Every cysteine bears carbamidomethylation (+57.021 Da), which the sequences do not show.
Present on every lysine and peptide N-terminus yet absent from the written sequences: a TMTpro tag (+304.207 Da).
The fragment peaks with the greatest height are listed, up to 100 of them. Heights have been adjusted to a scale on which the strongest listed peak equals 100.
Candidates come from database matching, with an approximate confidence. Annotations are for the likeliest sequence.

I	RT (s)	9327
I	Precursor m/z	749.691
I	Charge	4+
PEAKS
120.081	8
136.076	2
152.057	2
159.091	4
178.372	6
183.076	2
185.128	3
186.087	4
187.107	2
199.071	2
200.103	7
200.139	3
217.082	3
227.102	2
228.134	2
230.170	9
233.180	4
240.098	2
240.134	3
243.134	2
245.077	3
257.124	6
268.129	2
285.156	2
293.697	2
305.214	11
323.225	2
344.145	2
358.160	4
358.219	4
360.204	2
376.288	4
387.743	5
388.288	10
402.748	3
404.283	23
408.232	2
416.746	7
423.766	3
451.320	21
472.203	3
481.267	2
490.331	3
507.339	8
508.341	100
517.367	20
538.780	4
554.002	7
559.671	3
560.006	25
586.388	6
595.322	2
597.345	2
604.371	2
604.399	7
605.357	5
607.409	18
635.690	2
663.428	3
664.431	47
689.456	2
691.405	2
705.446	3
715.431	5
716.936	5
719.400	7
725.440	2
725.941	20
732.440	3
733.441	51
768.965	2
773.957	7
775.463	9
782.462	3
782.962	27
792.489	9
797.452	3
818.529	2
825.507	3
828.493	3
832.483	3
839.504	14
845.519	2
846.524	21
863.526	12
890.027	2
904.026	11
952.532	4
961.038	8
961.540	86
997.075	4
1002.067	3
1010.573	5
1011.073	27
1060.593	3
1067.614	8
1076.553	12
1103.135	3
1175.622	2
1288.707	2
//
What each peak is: 508.341 [y2], 733.441 [b4], 664.431 [y4], 404.283 [b1], 451.320 [y1], 846.524 [b5], 517.367 [b2], 607.409 [y3], 863.526 [y6], 305.214 [whole tag], 775.463 [y5-NH3], 792.489 [y5], 200.103 [internal AQ], 773.957 [b9-NH3^2], 604.399 [b3], 257.124 [internal AQG], 586.388 [b3-H2O], 1010.573 [b13^2], 716.936 [b8-NH3^2], 715.431 [b4-H2O], 952.532 [b12-NH3^2], 186.087 [internal QG], 376.288 [a1], 358.160 [internal IED], 705.446 [a4], 200.139 [internal LN-CO], 245.077 [internal ED], 1002.067 [b13-NH3^2], 217.082 [internal SE], 490.331 [y2-H2O], 472.203 [internal NIED], 185.128 [internal IA], 199.071 [internal SE-H2O], 818.529 [a5], 228.134 [internal LN], 604.371 [internal NGK], 344.145 [internal EDV], 285.156 [internal LNG], 243.134 [internal EL]
Leading candidate: VISELNGKNIEDVIAQGVGK
Probability: 90%
PTMs: only the fixed ones; Chemical formula: C114[13C]21H230N28[15N]6O40; Calculated monoisotopic mass: 2994.7535 Da; Explained intensity: 51%; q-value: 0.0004; Order not shown by the fragments: N6-V13

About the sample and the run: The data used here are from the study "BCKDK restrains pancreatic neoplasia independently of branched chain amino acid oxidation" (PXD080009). The sample was obtained from Mus musculus. Sample conditions: material: pancreas tissue; extract: phosphopeptide enrichment (Fe-NTA). Proteins were proteolysed with trypsin. Instrument = Orbitrap Fusion Lumos; fragmentation = HCD.